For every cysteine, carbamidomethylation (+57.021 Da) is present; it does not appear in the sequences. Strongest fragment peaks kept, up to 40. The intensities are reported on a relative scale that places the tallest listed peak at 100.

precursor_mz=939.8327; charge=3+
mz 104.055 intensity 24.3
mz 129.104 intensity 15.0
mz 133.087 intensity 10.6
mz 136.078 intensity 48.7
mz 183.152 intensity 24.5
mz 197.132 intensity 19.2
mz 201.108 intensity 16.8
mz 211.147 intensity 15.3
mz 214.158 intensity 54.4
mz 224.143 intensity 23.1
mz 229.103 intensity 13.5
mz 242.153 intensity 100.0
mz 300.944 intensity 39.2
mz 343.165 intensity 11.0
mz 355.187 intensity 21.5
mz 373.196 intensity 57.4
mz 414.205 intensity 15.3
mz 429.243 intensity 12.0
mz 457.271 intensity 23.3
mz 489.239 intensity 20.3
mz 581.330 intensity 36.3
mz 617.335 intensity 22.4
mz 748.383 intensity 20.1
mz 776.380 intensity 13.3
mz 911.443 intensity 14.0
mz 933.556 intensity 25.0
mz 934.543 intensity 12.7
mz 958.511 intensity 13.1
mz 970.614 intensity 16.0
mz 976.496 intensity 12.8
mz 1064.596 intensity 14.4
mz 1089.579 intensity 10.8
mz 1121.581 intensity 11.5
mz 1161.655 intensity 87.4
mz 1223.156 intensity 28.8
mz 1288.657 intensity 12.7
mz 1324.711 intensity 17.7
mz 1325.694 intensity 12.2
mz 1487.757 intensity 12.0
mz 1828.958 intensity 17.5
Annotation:
y9: 933.56
y10: 1064.60
y11: 1161.66
y11(2+): 581.33
y12: 1324.71
y16: 1828.96
y21(2+): 1223.16
y22(2+): 1288.66
b2: 242.15
b3: 373.20
y1-18: 129.10
b2-18: 224.14
b3-18: 355.19
a2: 214.16
internal-PI-28: 183.15
internal-MP-28: 201.11
internal-PI: 211.15
internal-MP: 229.10
internal-PIYD: 489.24
internal-PIYDK: 617.34
immonium M: 104.06
immonium Y: 136.08
First choice: QLMPIYDKPMIYYPMSTLMLAGIK
Est. probability: 0.90
Mods: none
Bonds covered: 7 of 23
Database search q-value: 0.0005

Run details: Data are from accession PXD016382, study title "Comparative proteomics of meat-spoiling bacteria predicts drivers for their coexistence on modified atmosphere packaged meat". Experimental condition: material: bacterial cells; medium: meat simulation medium; time: exponential growth phase. Digestion was done with trypsin. The fragmentation method was HCD, and the measurements were made on Q Exactive HF-X.